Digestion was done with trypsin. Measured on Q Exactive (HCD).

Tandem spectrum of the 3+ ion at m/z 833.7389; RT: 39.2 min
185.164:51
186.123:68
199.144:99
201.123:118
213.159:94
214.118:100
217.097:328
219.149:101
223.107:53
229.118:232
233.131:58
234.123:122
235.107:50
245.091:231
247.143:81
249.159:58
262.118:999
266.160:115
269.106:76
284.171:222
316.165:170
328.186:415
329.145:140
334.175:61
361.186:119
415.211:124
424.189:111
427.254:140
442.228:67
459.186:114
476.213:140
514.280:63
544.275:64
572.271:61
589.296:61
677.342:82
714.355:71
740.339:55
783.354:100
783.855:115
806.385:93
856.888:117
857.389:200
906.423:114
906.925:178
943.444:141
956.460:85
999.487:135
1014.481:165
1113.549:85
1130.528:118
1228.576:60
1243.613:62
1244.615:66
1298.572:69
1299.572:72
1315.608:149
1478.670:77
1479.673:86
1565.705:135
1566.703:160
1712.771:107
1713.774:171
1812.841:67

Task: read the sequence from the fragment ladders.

Precursor: m/z 833.7389; charge: 3+; neutral mass: 2498.195 Da.

The y series is read from the C-terminus and starts from water plus a proton (19.018):
y2 284.171: +265.153 = perhaps H + K (order unknown)
y3 415.211: +131.040 = M
y4 514.280: +99.069 = V
y5 677.342: +163.062 = Y
y6 806.385: +129.043 = E
y7 943.444: +137.059 = H
y8 1014.481: +71.037 = A
y9 1113.549: +99.068 = V
y10 1228.576: +115.027 = D
y11 1315.608: +87.032 = S
y12 1478.670: +163.062 = Y
y13 1565.705: +87.035 = S
y14 1712.771: +147.066 = F
From the last y ion up to MH+: 786.43 = a gap, left open

b ladder as read from the N-terminus, with a proton (1.007) as the base:
b2 262.118: +261.111 = perhaps F + N (order unknown)
b3 361.186: +99.068 = V
b4 476.213: +115.027 = D
b5 589.296: +113.083 = L/I

Given the precursor mass, the b ion at 589.296 and the y ion at 1712.771 break bonds that are 198.14 apart: tentatively V + V

From these steps alone: [261.111]VDL[198.14]FSYSDVAHEYVM[265.153]. Each L may be isoleucine.

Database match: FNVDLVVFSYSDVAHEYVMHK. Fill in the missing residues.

The gap of 261.111 is FN, calculated 261.111.
The gap of 198.14 is VV, calculated 198.137.
The gap of 265.153 is HK, calculated 265.154.
Whole peptide: calculated 2498.194 Da, measured 2498.195.

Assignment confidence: 0.99
Peak identities: b2 at 262.118, internal VDL at 328.186, internal FS-H2O at 217.097, internal DL at 229.118, b2-NH3 at 245.091, y2 at 284.171, y14²⁺ isotope at 857.389, y15²⁺ isotope at 906.925, y14 isotope at 1713.774, internal VFS-H2O at 316.165, y8 at 1014.481, y13 isotope at 1566.703, y11 at 1315.608, y7 at 943.444, internal NVD at 329.145, internal VDLV at 427.254, b4 at 476.213, y13 at 1565.705, y3 at 415.211, a2 at 234.123, b3 at 361.186, internal DL-CO at 201.123, y14²⁺ at 856.888, y13²⁺ isotope at 783.855, y2-H2O at 266.160, y15²⁺ at 906.423, b4-NH3 at 459.186, y14 at 1712.771, internal VF-CO at 219.149, y13²⁺ at 783.354, internal NV at 214.118, internal VV at 199.144, internal LV at 213.159, y6 at 806.385, y12 isotope at 1479.673, y9 at 1113.549, y5 at 677.342, internal VF at 247.143, y12 at 1478.670, internal MH at 269.106, y11-NH3 isotope at 1299.572, y11-NH3 at 1298.572, internal NV-CO at 186.123, internal NVDL at 442.228, y4 at 514.280, b5-NH3 at 572.271, b5 at 589.296, internal VFS at 334.175, y10 at 1228.576, internal LV-CO at 185.164, internal FS at 235.107